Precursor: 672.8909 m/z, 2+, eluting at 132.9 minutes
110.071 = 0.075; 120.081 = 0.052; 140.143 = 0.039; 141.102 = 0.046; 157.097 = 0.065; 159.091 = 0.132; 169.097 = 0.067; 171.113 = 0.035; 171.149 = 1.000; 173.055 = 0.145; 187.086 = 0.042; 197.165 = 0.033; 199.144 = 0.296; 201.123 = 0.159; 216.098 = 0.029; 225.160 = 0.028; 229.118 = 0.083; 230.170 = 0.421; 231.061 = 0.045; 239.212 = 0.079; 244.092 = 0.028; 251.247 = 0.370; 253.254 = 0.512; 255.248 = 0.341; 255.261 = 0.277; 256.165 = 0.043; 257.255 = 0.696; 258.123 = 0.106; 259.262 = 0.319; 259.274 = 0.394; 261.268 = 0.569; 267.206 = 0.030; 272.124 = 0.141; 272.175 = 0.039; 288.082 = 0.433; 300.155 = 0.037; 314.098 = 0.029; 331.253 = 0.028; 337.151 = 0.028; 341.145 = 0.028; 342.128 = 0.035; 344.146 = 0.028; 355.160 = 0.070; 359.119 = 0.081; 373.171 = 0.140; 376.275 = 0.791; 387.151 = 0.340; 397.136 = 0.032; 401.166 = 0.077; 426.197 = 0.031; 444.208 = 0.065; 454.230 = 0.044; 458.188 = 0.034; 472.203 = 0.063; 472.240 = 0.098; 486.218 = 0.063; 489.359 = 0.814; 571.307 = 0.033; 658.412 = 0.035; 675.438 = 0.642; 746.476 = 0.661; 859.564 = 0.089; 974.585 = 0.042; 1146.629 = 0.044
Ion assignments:
376.275 y1 +K[+229.1629]
489.359 y2 +L
675.438 y3 +W
746.476 y4 +A
859.564 y5 +I
974.585 y6 +D
1146.629 y8 +GD
199.144 b2 +VV
256.165 b3 +G
486.218 b5 +DD
658.412 y3-NH3
171.149 a2
272.124 internal VGD
288.082 internal GDD
300.155 internal DIA
344.146 internal DDI
387.151 internal VGDD
401.166 internal GDDI
159.091 imm. W
230.170 cleaved tag
Proposed sequence: VVGDDIAWLK[+229.1629] (confident)
Mods: a TMT 6/10/11-plex tag on K10
Calculated monoisotopic mass: 1343.7652 Da
Explained intensity: 53%
Cleavages seen: 8 of 9
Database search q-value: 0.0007
Species: Mytilus galloprovincialis
Neutral mass: 1343.767 Da
Stretches of unproven order: none

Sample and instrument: The sample derives from Mytilus galloprovincialis. Mediterranean mussels were challenged with waterborne Vibrio splendidus for 24 hours and hemolymph proteomes were compared with unchallenged controls. Hemocytes and serum were analysed separately, each as a TMT 10-plex of 5 control and 5 infected pools, fractionated into 8 high-pH fractions. Experimental condition: run type: fraction series; material: hemocytes; tmt mix: 5 control and 5 Vibrio splendidus infected pools; fraction: high pH fraction 5. Digestion protease: trypsin. Note that the instrument was LTQ Orbitrap Elite.